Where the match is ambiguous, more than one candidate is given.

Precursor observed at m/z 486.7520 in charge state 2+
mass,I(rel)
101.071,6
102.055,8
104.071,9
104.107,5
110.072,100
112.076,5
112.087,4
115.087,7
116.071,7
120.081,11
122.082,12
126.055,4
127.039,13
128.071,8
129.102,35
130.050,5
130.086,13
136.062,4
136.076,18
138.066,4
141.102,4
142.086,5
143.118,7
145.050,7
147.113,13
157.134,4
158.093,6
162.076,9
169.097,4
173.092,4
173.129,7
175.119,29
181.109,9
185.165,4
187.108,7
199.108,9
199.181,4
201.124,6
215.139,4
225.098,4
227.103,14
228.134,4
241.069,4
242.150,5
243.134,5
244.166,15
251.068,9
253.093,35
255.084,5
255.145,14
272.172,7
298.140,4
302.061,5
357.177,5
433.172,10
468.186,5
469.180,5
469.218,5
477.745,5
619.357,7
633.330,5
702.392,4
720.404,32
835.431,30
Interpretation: HDTALYPR, 99%
Modified residues: none
Chemical formula: C43H65N13O13
Monoisotopic mass: 971.4825 Da
Bond coverage: 5 of 7
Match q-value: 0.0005
Order not fixed by the main ion series: A4-Y6
Annotation:
- H immonium, 110.072
- R-NH3 immonium, 112.087
- Y immonium, 136.076
- y1-NH3, 158.093
- internal TA, 173.092
- y1, 175.119
- a2, 225.098
- b2, 253.093
- y2-NH3, 255.145
- y2, 272.172
- precursor-H2O(2+), 477.745
- y5, 619.357
- y6-H2O, 702.392
- y6, 720.404
- y7, 835.431

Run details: The protease here was trypsin. Which instrument and fragmentation? Q Exactive HF and HCD.